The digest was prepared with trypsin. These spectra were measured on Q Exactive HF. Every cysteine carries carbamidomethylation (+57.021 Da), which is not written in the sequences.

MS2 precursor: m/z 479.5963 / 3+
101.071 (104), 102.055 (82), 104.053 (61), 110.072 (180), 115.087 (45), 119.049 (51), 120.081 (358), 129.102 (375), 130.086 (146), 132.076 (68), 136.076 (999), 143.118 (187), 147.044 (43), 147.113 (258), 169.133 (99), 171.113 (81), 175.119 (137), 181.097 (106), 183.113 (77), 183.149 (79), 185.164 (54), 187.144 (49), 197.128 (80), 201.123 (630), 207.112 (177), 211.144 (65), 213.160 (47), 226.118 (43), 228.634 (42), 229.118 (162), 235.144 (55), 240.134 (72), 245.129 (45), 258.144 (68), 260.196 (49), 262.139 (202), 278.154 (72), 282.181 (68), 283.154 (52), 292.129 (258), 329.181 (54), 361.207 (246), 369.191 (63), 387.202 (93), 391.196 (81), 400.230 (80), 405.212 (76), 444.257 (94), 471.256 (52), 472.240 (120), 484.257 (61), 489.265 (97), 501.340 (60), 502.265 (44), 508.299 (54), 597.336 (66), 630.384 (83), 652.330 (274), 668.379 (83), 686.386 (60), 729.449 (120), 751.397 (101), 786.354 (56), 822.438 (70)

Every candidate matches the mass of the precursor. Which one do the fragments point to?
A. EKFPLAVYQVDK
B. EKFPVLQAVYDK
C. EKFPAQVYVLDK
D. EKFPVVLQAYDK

The answer is A.

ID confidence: confident, 99%
Fragment matches:
mz,ion
101.071,Imm-Q
102.055,a1
120.081,Imm-F
129.102,y1-H2O
130.086,y1-NH3
136.076,Imm-Y
143.118,int AV-CO
147.113,y1
171.113,int AV
183.149,int PL-CO
211.144,int PL
240.134,b2-H2O
245.129,int FP
258.144,b2
262.139,y2
282.181,int PLA
292.129,int YQ
361.207,y3
387.202,b3-H2O
391.196,int VYQ
405.212,b3
471.256,y4-H2O
472.240,y4-NH3
484.257,b4-H2O
489.265,y4
502.265,b4
597.336,b5-H2O
652.330,y5
668.379,b6-H2O
686.386,b6
751.397,y6
822.438,y7